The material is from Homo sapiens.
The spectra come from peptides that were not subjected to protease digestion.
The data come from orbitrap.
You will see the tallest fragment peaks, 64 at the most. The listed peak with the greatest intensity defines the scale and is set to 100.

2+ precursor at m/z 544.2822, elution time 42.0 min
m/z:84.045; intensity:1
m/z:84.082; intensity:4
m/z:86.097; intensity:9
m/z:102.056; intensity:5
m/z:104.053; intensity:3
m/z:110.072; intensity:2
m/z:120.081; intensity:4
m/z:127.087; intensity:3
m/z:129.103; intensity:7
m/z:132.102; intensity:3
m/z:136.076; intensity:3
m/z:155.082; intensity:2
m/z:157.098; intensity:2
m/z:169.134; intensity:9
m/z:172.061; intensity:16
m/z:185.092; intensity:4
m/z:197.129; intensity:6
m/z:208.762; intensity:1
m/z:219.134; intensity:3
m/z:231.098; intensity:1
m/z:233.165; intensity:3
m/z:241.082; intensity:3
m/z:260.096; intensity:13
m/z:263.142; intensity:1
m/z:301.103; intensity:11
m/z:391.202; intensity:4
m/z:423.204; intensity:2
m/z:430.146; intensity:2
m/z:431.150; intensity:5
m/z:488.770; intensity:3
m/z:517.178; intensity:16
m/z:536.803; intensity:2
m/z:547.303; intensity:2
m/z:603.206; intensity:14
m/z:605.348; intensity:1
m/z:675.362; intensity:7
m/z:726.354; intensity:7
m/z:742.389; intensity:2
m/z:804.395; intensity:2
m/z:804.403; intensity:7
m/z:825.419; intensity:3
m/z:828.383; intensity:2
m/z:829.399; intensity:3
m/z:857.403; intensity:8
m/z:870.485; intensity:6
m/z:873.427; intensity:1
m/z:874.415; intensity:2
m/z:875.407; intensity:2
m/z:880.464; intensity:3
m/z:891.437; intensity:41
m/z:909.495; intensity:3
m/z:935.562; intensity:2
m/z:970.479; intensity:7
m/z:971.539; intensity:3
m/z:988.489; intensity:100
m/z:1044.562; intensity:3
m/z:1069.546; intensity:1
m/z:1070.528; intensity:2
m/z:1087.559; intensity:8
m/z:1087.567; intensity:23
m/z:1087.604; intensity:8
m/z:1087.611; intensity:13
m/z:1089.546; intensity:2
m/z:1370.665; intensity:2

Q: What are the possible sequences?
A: VPSEQRQML [confident]

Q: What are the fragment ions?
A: 84.05 (Imm-E-H2O), 86.10 (Imm-L/I), 102.06 (Imm-E), 104.05 (Imm-M), 132.10 (y1), 157.10 (int PS-CO), 169.13 (a2), 185.09 (int PS), 197.13 (b2), 263.14 (y2), 391.20 (y3), 547.30 (y4), 675.36 (y5), 726.35 (int PSEQRQ), 804.40 (y6), 825.42 (b7), 873.43 (y7-H2O), 874.42 (y7-NH3), 891.44 (y7), 970.48 (y8-H2O), 988.49 (y8), 1087.56 (precursor)

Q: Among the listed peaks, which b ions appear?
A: b2 and b7.

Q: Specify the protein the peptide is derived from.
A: TATA box-binding protein-associated factor RNA polymerase I subunit C (TAF1C, Q15572), residues 807 to 815.

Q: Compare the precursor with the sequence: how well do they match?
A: Theoretical m/z 544.2819; mass error +0.6 ppm.